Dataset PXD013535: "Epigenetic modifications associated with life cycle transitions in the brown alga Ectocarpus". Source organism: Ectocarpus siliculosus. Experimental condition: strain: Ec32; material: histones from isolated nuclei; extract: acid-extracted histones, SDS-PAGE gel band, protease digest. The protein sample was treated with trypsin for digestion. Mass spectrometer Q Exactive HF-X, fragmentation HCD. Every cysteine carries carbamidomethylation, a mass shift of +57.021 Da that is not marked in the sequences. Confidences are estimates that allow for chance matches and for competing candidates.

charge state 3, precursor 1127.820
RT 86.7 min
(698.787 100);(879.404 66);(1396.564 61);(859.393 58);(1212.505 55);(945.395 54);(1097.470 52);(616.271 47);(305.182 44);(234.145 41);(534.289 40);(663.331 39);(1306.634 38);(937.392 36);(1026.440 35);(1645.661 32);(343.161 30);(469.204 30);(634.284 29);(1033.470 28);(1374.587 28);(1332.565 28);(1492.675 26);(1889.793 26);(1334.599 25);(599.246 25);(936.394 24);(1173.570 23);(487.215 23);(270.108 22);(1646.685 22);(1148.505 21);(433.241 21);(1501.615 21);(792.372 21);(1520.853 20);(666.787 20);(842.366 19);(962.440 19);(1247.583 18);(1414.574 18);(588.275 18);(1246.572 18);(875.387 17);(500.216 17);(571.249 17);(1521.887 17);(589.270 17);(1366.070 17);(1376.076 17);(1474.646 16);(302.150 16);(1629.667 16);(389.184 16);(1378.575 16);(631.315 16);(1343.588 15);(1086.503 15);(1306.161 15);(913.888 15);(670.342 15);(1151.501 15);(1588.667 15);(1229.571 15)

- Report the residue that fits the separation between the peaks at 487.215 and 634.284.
  The difference is 147.069, which corresponds to phenylalanine (F), residue mass 147.068.

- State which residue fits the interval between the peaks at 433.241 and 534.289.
  For a gap of 101.048, the match is threonine (T), with residue mass 101.048.

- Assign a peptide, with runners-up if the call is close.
  NVEGSFPGDFTLGGNPFGSSW[+15.9949]DAM[+15.9949]SEETQASK (90%)

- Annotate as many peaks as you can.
  y2	234.15
y3	305.18
y4	433.24
y5	534.29
y6	663.33
y7	792.37
y8	879.40
y9	1026.44
y10	1097.47
y11	1212.51
y12	1414.57
y13	1501.62
y15	1645.66
y17	1889.79
y17++	945.40
y26++	1374.59
b3	343.16
b5	487.22
b6	634.28
b11	1151.50
b15	1492.68
y9-CH4SO	962.44
y11-CH4SO	1148.51
y12-H2O	1396.56
y12-H2O++	698.79
y17-H2O++	936.39
y26-NH3++	1366.07
b5-H2O	469.20
b6-H2O	616.27
b12-H2O	1246.57
b15-H2O	1474.65
int(PGD)	270.11
int(FPG)	302.15
int(GSFP)	389.18
b12-H2O isotope	1247.58